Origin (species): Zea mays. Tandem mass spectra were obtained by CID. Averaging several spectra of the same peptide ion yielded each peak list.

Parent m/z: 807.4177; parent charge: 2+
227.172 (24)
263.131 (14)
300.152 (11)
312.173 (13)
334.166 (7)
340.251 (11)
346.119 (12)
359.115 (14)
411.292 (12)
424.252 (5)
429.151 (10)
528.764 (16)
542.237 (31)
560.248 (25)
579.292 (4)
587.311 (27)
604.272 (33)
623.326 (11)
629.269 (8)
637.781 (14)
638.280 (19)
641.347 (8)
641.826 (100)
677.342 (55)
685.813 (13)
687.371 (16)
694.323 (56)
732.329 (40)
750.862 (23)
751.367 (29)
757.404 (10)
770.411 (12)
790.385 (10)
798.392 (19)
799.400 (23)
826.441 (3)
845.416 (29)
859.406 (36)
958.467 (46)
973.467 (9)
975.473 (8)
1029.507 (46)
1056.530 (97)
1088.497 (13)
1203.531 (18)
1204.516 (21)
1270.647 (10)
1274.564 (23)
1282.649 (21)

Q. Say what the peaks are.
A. b(2) 227.172; internal LAD 300.152; y(2) 312.173; b(3) 340.251; internal DDQ 359.115; b(4) 411.292; y(4) 604.272; b(6)-H2O 623.326; y(10)-NH3^2 629.269; y(10)^2 637.781; y(10)^2+i 638.280; b(6) 641.347; y(11)-NH3^2 685.813; y(11)^2 694.323; y(5) 732.329; y(12)^2 750.862; y(12)^2+i 751.367; precursor-H2O^2 798.392; y(6) 845.416; y(7) 973.467; y(8) 1088.497; y(9) 1203.531; y(9)+i 1204.516; y(10) 1274.564

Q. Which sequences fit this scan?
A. LLLADDQLQEYHR, 0.99

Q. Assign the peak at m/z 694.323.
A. Ion: y(11)^2. m/z: 694.323. Corresponds to the last 11 residues (LADDQLQEYHR), charge 2+.